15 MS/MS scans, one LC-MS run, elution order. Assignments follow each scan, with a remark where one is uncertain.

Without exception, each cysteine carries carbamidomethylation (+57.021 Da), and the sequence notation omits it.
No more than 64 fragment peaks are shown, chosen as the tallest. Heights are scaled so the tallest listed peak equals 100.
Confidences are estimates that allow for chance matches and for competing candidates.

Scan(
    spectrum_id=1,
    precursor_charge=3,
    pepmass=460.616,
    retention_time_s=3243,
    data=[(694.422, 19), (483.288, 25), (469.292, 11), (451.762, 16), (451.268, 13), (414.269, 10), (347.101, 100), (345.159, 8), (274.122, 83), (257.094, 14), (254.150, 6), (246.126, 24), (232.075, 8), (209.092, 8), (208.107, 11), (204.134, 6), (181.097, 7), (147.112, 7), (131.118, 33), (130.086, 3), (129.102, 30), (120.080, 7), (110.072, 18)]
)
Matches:
* IGRKPYLHPLGK with an M+1 precursor, probability 0.85
* another sequence or form, probability 0.15
Chemical formula: C65H107N19O14 | Monoisotopic mass: 1377.8245 Da | Matched intensity: 21% | From protein: Acylneuraminate cytidylyltransferase (PP_1790, Q88LY6) | Residues whose order the peaks leave open: I1-H8, P9-L10
Ions assigned: 110.072 -> imm. H, 129.102 -> y1-H2O, 130.086 -> y1-NH3, 147.112 -> y1, 204.134 -> y2, 414.269 -> y4, 483.288 -> b8 2+

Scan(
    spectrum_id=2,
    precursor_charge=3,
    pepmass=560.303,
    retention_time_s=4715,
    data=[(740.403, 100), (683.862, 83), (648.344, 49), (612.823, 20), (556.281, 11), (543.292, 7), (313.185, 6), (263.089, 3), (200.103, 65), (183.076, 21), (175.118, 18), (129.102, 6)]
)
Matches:
* AQLAALTRPANEGGGPR, probability 0.90
Chemical formula: C70H119N25O23 | Monoisotopic mass: 1677.8911 Da | Matched intensity: 96% | From protein: Positive alginate biosynthesis regulatory protein (algR, Q88RE6) | Residues whose order the peaks leave open: A1-Q2, T7-P16
Ions assigned: 175.118 -> y1, 183.076 -> b2-NH3, 200.103 -> b2, 313.185 -> b3, 556.281 -> y11 2+, 612.823 -> y12 2+, 648.344 -> y13 2+, 683.862 -> y14 2+, 740.403 -> y15 2+

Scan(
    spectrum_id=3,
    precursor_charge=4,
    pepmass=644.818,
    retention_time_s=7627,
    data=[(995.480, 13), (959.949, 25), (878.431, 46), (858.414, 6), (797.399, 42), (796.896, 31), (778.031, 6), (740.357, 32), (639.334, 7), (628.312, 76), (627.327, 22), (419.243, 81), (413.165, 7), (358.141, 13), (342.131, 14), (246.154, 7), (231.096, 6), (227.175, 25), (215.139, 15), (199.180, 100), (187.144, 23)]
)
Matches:
* IIETEAYYLSDKGSHASLGYTEK with an M+1 precursor, probability 0.90
Chemical formula: C115H175N27O40 | Monoisotopic mass: 2574.2490 Da | Matched intensity: 55% | From protein: Putative 3-methyladenine DNA glycosylase (PP_4812, Q88DL3) | Residues whose order the peaks leave open: E3-E5, S10-D11, K12-A16, S17-K23
Ions assigned: 199.180 -> a2, 227.175 -> b2, 231.096 -> int(ET), 639.334 -> y12 2+, 740.357 -> y14 2+, 796.896 -> y15 2+, 797.399 -> y7, 878.431 -> y16 2+, 959.949 -> y17 2+, 995.480 -> y18 2+

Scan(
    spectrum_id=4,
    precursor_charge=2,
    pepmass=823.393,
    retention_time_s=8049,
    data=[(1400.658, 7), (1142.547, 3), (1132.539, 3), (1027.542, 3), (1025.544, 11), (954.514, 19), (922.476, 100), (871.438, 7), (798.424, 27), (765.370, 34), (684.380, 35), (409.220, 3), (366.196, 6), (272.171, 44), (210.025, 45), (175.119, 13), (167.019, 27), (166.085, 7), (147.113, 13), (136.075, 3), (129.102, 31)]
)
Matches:
* VMEEMAGVNPPAFPR with an M+1 precursor, probability 0.90
Chemical formula: C72H113N19O21S2 | Monoisotopic mass: 1643.7800 Da | Matched intensity: 34% | Residues whose order the peaks leave open: V1-M5, G7-V8, P10-F13
Ions assigned: 175.119 -> y1, 272.171 -> y2, 684.380 -> y6, 798.424 -> y7, 954.514 -> y9, 1025.544 -> y10

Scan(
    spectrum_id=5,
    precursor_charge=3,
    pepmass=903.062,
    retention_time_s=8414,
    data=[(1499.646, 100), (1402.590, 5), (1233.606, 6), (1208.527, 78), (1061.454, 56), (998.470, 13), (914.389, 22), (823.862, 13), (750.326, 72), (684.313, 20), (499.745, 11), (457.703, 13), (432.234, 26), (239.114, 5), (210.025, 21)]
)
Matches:
* GSRPDAN(deam)NTFFPSDSDGSAVHDWAR, probability 0.50
* GSRPDANN(deam)TFFPSDSDGSAVHDWAR, probability 0.35
* another sequence or form, probability 0.15
From protein: Outer-membrane porin E (oprE, Q88R99)
Ions assigned (best match): 432.234 -> y3, 457.703 -> b9 2+, 499.745 -> y9 2+, 684.313 -> y5, 750.326 -> y14 2+, 823.862 -> y15 2+, 914.389 -> b9, 998.470 -> y9, 1061.454 -> b10, 1208.527 -> b11, 1402.590 -> y13, 1499.646 -> y14

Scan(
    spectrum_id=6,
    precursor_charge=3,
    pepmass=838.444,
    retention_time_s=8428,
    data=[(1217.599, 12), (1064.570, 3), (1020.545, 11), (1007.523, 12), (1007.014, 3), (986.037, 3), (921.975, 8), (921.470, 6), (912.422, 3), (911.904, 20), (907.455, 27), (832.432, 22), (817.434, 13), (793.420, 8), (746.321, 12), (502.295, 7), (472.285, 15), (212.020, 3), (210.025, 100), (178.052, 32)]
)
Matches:
* EQKNLLSNLQKGDEVVTN(deam)GGIAGK, probability 0.55
* another sequence or form, probability 0.45
Ions assigned: 502.295 -> y6, 817.434 -> y9, 832.432 -> precursor-H2O 3+, 1064.570 -> y21 2+, 1217.599 -> y13

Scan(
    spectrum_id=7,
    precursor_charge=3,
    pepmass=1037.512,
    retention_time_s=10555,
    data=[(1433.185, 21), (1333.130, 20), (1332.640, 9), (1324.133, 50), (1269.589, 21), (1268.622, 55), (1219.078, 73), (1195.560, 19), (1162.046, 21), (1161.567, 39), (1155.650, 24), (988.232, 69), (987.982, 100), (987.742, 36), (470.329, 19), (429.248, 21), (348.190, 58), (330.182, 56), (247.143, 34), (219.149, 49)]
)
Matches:
* FVTVQVN(deam)GGGNHQECLDVGYAVAHSPLIK, probability 0.80
* another sequence or form, probability 0.20
Ions assigned: 219.149 -> a2, 247.143 -> b2, 330.182 -> b3-H2O, 348.190 -> b3, 429.248 -> b4-H2O, 470.329 -> y4, 1155.650 -> y11, 1161.567 -> y22 2+, 1219.078 -> y23 2+, 1268.622 -> y24 2+, 1324.133 -> y25-NH3 2+, 1332.640 -> y25 2+

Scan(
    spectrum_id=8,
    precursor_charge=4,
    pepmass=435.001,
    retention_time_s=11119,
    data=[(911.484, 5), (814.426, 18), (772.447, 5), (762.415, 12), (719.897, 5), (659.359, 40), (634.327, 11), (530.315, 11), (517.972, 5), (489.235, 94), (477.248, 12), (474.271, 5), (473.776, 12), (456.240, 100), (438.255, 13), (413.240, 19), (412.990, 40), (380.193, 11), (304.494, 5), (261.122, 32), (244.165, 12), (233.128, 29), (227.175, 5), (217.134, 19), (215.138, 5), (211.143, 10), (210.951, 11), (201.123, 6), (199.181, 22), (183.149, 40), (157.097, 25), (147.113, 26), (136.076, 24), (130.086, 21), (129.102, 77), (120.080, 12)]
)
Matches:
* SPIEHLLALKDCLVK with an M+1 precursor, probability 0.99
Chemical formula: C78H134N20O22S | Monoisotopic mass: 1734.9702 Da | Matched intensity: 43% | From protein: tRNA U34 carboxymethyltransferase (cmoB, Q88MX8) | Residues whose order the peaks leave open: E4-L6, D11-V14
Ions assigned: 129.102 -> y1-H2O, 130.086 -> y1-NH3, 147.113 -> y1, 157.097 -> a2, 380.193 -> int(IEH), 412.990 -> y14 4+, 413.240 -> y14 4+ isotope, 438.255 -> y7 2+, 473.776 -> y8 2+, 477.248 -> int(PIEH), 517.972 -> y13 3+, 530.315 -> y9 2+, 634.327 -> y5, 659.359 -> b6-H2O, 719.897 -> y12 2+, 762.415 -> y6, 772.447 -> b7-H2O

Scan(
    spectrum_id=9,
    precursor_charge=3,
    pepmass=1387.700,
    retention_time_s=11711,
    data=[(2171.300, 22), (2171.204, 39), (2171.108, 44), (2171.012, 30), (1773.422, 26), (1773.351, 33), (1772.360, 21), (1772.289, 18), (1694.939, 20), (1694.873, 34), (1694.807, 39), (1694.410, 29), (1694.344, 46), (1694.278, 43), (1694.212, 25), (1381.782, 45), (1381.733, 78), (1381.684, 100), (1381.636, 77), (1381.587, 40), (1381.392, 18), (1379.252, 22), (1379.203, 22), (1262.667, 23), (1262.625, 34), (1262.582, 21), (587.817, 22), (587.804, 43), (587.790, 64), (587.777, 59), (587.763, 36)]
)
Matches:
* YLVLQGVSPAQLELVSYGEERPVATGNDEQSWAQNRR with an M+1 precursor, probability 0.60
* another sequence or form, probability 0.40
Ions assigned: 587.790 -> y9 2+, 1379.203 -> b26 2+, 1381.684 -> y24 2+, 1381.733 -> b13-NH3, 1694.344 -> y30 2+, 1772.360 -> y32 2+

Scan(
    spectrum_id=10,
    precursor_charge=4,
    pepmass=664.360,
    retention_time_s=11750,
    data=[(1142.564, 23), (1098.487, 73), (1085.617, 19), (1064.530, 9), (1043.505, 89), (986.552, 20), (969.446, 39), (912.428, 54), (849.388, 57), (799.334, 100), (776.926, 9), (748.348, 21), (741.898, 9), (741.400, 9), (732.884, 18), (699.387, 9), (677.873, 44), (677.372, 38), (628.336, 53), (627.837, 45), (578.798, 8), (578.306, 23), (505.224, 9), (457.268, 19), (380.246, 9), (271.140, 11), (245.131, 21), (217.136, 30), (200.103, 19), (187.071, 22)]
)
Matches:
* AVLKLPHVLECHLVSGDFDYLVK with an M+2 precursor, probability 0.60
* another sequence or form, probability 0.40
Ions assigned: 380.246 -> b7 2+, 628.336 -> y11 2+, 699.387 -> b12 2+, 1043.505 -> y9, 1064.530 -> y18 2+, 1142.564 -> y10

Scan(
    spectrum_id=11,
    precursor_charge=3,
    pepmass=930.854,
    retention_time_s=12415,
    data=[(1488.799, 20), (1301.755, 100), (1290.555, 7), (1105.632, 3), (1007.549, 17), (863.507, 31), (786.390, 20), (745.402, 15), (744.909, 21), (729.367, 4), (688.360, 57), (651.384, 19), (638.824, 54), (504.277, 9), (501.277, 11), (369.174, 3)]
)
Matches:
* LRDILHMQPGDVIPVELPEHLVLR with an M+1 precursor, probability 0.90
Chemical formula: C126H209N35O34S | Monoisotopic mass: 2788.5422 Da | Matched intensity: 85% | From protein: Flagellar motor switch protein FliM (fliM, Q88EU5) | Residues whose order the peaks leave open: L1-Q8, P9-D11, P14-V15, E16-L17, P18-R24
Ions assigned: 369.174 -> int(PGDV), 504.277 -> b8 2+, 638.824 -> b11 2+, 651.384 -> y11 2+, 688.360 -> b12 2+, 744.909 -> b13 2+, 863.507 -> y7, 1007.549 -> b8, 1105.632 -> y9, 1301.755 -> y11, 1488.799 -> b13

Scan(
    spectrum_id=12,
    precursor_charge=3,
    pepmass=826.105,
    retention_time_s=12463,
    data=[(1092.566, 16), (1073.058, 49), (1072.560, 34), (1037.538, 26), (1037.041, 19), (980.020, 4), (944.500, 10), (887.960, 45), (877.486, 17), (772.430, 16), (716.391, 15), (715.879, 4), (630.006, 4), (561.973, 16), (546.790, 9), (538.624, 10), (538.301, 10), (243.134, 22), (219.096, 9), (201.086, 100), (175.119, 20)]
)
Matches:
* AEGKEVHILDPIQLCALAGGAIEA with an M+1 precursor, probability 0.90
Chemical formula: C108H179N29O35S | Monoisotopic mass: 2474.2839 Da | Matched intensity: 76% | From protein: DNA-binding transcriptional dual regulator (fnrA, Q88F34) | Residues whose order the peaks leave open: A1-E2, G3-D10, P11-Q13, L14-A16, E23-A24
Ions assigned: 201.086 -> b2, 219.096 -> y2, 243.134 -> int(IE), 546.790 -> b10 2+, 715.879 -> b13 2+, 887.960 -> b16 2+, 944.500 -> b17 2+, 980.020 -> b18 2+, 1037.041 -> b20 2+, 1037.538 -> b20 2+ isotope, 1072.560 -> b21 2+, 1073.058 -> b21 2+ isotope, 1092.566 -> b10

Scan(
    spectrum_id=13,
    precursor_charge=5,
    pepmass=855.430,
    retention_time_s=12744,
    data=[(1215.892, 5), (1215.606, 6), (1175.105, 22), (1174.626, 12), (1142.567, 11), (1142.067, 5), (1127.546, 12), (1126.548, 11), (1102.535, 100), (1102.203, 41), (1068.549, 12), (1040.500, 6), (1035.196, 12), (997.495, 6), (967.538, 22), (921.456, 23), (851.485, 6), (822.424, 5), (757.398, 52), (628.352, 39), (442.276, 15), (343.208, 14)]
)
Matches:
* VSHDYPDKQVLLDVREVEAFTGEPHGAEGQPLEWVAPR with an M+2 precursor, probability 0.60
* another sequence or form, probability 0.40
Ions assigned: 343.208 -> y3, 442.276 -> y4, 628.352 -> y5, 757.398 -> y6, 822.424 -> y15 2+, 967.538 -> y8, 997.495 -> b27 3+, 1040.500 -> b28 3+, 1102.203 -> b30 3+, 1102.535 -> b30 3+ isotope

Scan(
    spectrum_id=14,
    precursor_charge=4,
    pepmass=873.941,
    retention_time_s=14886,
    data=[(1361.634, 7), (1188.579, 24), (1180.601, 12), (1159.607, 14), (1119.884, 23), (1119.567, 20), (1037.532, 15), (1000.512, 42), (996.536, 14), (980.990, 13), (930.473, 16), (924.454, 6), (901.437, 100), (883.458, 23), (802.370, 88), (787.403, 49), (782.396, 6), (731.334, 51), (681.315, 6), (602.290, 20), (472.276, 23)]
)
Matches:
* LM(ox)RDEGLVTSNEPFKNLLTQGMVVAETYYR with an M+2 precursor, probability 0.90
Chemical formula: C153H244N40O49S2 | Monoisotopic mass: 3489.7272 Da | Matched intensity: 78% | From protein: Leucine--tRNA ligase (leuS, Q88DN1) | Residues whose order the peaks leave open: L1-V8, T9-E12, P13-N16, T19-Q20, T27-R30
Ions assigned: 602.290 -> y4, 681.315 -> b12 2+, 731.334 -> y5, 787.403 -> b21 3+, 802.370 -> y6, 901.437 -> y7, 924.454 -> b16 2+, 930.473 -> b8, 980.990 -> b17 2+, 1000.512 -> y8, 1037.532 -> b18 2+, 1180.601 -> b21 2+, 1188.579 -> y10, 1361.634 -> b12

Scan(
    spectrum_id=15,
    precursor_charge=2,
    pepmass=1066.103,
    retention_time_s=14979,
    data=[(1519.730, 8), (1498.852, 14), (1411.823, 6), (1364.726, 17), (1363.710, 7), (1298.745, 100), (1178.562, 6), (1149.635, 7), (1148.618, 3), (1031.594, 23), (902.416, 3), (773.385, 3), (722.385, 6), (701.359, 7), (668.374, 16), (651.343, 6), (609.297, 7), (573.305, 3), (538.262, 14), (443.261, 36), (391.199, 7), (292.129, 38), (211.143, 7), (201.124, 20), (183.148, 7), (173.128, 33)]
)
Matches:
* YQVAGLSLPGLPIVLAGYNGK with an M+1 precursor, probability 0.90
Chemical formula: C100H160N24O27 | Monoisotopic mass: 2129.1885 Da | Matched intensity: 72% | From protein: Acyl-homoserine lactone acylase QuiP (quiP, Q88NU6) | Residues whose order the peaks leave open: Y1-Q2, A4-L6, P9-L11, P12-V14, G17-K21
Ions assigned: 173.128 -> int(LS-CO), 183.148 -> int(LP-CO), 201.124 -> int(LS), 211.143 -> int(LP), 292.129 -> b2, 391.199 -> b3, 538.262 -> y5, 609.297 -> y6, 701.359 -> b7-H2O, 722.385 -> y7, 1031.594 -> y10, 1298.745 -> y13, 1411.823 -> y14, 1498.852 -> y15

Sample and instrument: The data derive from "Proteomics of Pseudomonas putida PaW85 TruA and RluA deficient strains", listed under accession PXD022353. organism=Pseudomonas putida KT2440. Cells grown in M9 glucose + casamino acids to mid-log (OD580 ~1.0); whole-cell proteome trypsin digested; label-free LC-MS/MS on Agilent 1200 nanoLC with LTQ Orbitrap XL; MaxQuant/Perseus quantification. Experimental condition: strain: PaW85 (KT2440 isogenic); material: whole cells; genotype: wild type; medium: M9 glucose + casamino acids; time: mid-log phase. Digestion was done with trypsin. Note that the instrument was LTQ Orbitrap XL.